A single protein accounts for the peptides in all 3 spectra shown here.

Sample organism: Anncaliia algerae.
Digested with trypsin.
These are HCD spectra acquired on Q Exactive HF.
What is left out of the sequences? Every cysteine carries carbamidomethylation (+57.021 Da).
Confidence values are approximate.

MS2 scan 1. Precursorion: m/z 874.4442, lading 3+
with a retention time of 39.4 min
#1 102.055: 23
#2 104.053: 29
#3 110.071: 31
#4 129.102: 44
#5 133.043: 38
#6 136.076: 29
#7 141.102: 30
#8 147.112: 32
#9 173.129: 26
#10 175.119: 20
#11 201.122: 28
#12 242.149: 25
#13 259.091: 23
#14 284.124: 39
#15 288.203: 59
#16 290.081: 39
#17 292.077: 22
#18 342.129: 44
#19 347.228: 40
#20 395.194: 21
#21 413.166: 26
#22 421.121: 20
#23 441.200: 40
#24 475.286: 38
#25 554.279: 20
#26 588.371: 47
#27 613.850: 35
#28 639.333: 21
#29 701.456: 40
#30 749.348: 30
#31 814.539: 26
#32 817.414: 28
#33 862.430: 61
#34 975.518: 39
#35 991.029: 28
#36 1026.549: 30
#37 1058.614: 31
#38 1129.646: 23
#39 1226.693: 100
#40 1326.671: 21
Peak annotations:
m/z 147.112: y1 +K
m/z 347.228: y3 +SL
m/z 475.286: y4 +Q
m/z 588.371: y5 +L
m/z 701.456: y6 +L
m/z 814.539: y7 +L
m/z 1058.614: y9 +DE
m/z 1129.646: y10 +A
m/z 1226.693: y11 +P
m/z 613.850: y11++
m/z 749.348: b6
m/z 862.430: b7 +I
m/z 975.518: b8 +L
m/z 129.102: y1-H2O
m/z 173.129: int(SL-CO)
m/z 201.122: int(SL)
m/z 242.149: int(LQ)
m/z 284.124: int(PAD)
m/z 290.081: int(CE)
m/z 292.077: int(MC)
m/z 413.166: int(EPAD)
m/z 421.121: int(MCE)
m/z 639.333: int(PADELL)
m/z 102.055: imm(E)
m/z 104.053: imm(M)
m/z 133.043: imm(C(cam))
m/z 136.076: imm(Y)
Candidates, best first:
* YKDNEVILMCEPADELLLQSLK	very strong, 99%

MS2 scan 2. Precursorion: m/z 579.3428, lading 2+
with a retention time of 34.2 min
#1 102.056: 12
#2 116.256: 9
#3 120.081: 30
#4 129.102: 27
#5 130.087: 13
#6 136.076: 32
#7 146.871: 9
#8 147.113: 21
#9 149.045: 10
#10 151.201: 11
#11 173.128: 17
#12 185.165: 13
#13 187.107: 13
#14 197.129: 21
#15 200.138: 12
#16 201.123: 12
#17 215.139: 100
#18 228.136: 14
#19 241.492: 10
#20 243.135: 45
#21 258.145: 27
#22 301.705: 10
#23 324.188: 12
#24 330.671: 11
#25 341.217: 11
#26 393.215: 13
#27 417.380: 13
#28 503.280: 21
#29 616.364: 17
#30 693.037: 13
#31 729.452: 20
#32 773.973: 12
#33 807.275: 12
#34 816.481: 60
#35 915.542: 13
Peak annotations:
m/z 147.113: y1 +K
m/z 503.280: y4 +NLE
m/z 616.364: y5 +L
m/z 729.452: y6 +L
m/z 816.481: y7 +S
m/z 915.542: y8 +V
m/z 243.135: b2 +EL
m/z 129.102: y1-H2O
m/z 130.087: y1-NH3
m/z 258.145: y2-H2O
m/z 324.188: b3-H2O
m/z 102.056: a1
m/z 215.139: a2
m/z 173.128: int(SL-CO)
m/z 187.107: int(VS)
m/z 200.138: int(LN-CO)
m/z 201.123: int(SL)
m/z 228.136: int(LN)
m/z 341.217: int(LLN)
Candidates, best first:
* ELVSLLNLEK	very strong, 99%

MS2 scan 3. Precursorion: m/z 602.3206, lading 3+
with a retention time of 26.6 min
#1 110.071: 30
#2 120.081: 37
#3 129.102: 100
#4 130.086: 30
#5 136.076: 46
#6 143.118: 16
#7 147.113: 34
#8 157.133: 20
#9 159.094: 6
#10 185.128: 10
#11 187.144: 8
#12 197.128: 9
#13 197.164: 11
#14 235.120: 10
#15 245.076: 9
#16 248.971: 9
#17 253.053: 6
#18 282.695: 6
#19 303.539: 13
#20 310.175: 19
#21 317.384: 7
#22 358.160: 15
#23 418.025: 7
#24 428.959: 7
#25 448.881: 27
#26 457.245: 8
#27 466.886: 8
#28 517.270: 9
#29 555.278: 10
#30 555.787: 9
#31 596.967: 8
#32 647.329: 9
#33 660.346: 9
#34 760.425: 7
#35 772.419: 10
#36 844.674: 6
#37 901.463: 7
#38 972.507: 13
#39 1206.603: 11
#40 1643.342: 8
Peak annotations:
m/z 147.113: y1 +K
m/z 310.175: y2 +Y
m/z 457.245: y3 +F
m/z 772.419: y6 +LTT
m/z 901.463: y7 +E
m/z 972.507: y8 +A
m/z 555.278: y9++ +H
m/z 1206.603: y10 +P
m/z 660.346: y11++ +I
m/z 517.270: b9++
m/z 129.102: y1-H2O
m/z 130.086: y1-NH3
m/z 235.120: b4-NH3++
m/z 245.076: int(ED)
m/z 358.160: int(IED)
m/z 110.071: imm(H)
m/z 120.081: imm(F)
m/z 136.076: imm(Y)
Candidates, best first:
* KIEDIPHAELTTFYK	very strong, 99%

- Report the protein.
  Histidine kinase/HSP90-like ATPase domain-containing protein (H312_01324, A0A059F2Q7).

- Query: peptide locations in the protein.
  KIEDIPHAELTTFYK (271-285), YKDNEVILMCEPADELLLQSLK (498-519), ELVSLLNLEK (545-554).

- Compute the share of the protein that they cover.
  7% coverage, from 47 of 666 residues.